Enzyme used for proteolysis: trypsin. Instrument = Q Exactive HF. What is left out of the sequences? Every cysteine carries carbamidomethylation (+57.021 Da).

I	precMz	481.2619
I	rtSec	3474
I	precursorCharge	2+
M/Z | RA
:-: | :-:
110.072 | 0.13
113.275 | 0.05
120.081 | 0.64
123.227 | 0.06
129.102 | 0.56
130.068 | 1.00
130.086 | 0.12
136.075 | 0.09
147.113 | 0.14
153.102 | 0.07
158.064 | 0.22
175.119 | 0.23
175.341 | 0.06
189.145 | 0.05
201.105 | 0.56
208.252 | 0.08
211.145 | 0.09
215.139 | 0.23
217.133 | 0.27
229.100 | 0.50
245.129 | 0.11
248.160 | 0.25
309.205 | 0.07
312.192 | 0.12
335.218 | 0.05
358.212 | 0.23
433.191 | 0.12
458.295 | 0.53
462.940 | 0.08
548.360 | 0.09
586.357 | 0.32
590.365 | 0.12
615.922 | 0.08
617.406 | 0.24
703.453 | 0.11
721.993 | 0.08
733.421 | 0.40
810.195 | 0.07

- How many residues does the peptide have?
  9 residues long.

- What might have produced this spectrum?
  [Delta:H(2)C(2)]-MAFGAPLTK (90%)

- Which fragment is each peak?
  147.11	y_1
248.16	y_2
458.30	y_4
586.36	y_6
733.42	y_7
158.06	b_1
229.10	b_2
433.19	b_4
129.10	y_1-18
130.09	y_1-17
358.21	y_7-18^2
130.07	a_1
201.11	a_2
211.15	internal-PL
215.14	internal-LT
312.19	internal-PLT
120.08	imm. F

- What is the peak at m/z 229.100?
  The peak at m/z 229.100 belongs to b_2, i.e. the first 2 residues (MA), charge 1+.

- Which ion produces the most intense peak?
  You are looking at a_1 at m/z 130.068, which corresponds to the first residue (M), charge 1+, minus CO.

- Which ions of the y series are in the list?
  y1, y2, y4, y6 and y7.